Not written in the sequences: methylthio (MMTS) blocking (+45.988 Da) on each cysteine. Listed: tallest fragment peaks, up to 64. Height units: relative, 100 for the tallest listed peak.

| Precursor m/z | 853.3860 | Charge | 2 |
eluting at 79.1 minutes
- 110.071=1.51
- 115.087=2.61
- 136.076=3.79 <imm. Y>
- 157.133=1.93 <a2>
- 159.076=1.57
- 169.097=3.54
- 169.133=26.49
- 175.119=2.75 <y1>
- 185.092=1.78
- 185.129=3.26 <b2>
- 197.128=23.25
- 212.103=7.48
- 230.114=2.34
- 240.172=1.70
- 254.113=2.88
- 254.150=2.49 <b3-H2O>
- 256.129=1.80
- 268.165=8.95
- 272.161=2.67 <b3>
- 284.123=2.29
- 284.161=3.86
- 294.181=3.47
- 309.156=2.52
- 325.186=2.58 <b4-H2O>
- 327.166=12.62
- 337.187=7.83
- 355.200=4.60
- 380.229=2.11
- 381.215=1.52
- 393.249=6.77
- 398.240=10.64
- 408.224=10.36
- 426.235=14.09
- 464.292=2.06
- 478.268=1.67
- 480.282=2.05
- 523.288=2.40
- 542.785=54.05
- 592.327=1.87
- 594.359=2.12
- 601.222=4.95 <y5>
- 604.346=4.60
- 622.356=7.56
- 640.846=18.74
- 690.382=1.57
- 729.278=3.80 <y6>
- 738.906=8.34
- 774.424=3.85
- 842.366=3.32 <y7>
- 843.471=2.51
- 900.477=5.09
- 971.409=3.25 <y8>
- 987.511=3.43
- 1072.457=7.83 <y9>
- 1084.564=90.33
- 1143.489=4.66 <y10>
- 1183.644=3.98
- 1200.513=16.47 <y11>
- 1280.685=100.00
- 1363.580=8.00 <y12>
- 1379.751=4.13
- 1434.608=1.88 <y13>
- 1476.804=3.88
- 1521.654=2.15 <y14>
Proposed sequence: LASAYGATELQGYCGR
Confidence: 90%
Modifications: only the fixed ones
Calculated mass: 1704.7600 Da
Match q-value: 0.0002
Protein match: Galectin-3-binding protein (Lgals3bp, O70513)
Location: 230-245
Residues whose order the peaks leave open: L1-A2, G12-G15
Likely also present: ASAPVPVPSGPSEELLR [z=2] - b2 159.08, b3 230.11, b4 327.17, b5 426.24, b6 523.29, b7 622.36, y8 900.48, y9 987.51, y10 1084.56, y12 1280.69, y13 1379.75, y14 1476.80

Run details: The sample was prepared from Rattus norvegicus. The sample: strain: BXH6 recombinant inbred; material: liver; genotype: wild type. Peptides were generated by digestion with trypsin. Precursors were fragmented using HCD; instrument: Orbitrap Exploris 480.